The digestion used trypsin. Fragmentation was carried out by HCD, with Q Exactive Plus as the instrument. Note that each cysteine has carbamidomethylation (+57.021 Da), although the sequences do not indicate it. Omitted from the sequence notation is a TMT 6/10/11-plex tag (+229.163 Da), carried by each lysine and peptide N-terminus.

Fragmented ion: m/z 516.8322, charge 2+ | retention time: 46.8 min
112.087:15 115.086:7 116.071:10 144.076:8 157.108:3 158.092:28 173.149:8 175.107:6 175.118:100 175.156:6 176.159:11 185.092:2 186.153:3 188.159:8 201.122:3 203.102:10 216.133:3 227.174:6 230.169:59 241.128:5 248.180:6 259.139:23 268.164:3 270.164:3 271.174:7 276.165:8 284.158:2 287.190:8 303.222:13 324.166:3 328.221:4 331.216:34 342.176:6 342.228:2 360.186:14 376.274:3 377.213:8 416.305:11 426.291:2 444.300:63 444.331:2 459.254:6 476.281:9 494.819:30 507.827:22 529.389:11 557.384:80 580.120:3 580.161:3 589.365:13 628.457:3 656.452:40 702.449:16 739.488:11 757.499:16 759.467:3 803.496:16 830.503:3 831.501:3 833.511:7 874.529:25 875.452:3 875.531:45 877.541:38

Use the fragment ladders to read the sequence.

From precursor m/z 516.8322 and charge 2+, the neutral mass comes to 1031.650 Da.

y series | from C-terminus | start H2O + H+ (19.018):
y1 175.118: +156.100 = R
y2 276.165: +101.047 = T
y3 377.213: +101.048 = T
y4 476.281: +99.068 = V
y5 589.365: +113.084 = L/I
y6 702.449: +113.084 = L/I
From the final y ion to the full peptide (MH+): 330.21 = T with the terminal +229.16

b series | from N-terminus | start H+ (1.007):
b1 331.216: +330.209 = T with the terminal +229.16
b2 444.300: +113.084 = L/I
b3 557.384: +113.084 = L/I
b4 656.452: +99.068 = V
b5 757.499: +101.047 = T
Remainder from the last b ion to MH+ minus water: 257.15 = possibly R + T

Match = TIIVTTR, mass (calc.) = 1031.654 Da. The mass differences alone cannot distinguish L from I.

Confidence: 0.98
Peak labels: y1 = 175.118, b3 = 557.384, b2 = 444.300, cleaved tag = 230.169, b4 = 656.452, b1 = 331.216, y1-NH3 = 158.092, y2-NH3 = 259.139, p-H2O^2 = 507.827, b5 = 757.499, y6 = 702.449, imm. R-NH3 = 112.087, y3-NH3 = 360.186, y5 = 589.365, a1 = 303.222, a3 = 529.389, b5-H2O = 739.488, a2 = 416.305, TT internal = 203.102, y4 = 476.281, y2 = 276.165, y3 = 377.213, y4-NH3 = 459.254, II internal = 227.174, TT-CO internal = 175.107, y1-H2O = 157.108, a4 = 628.457, VT internal = 201.122, b2-H2O = 426.291, TT-H2O internal = 185.092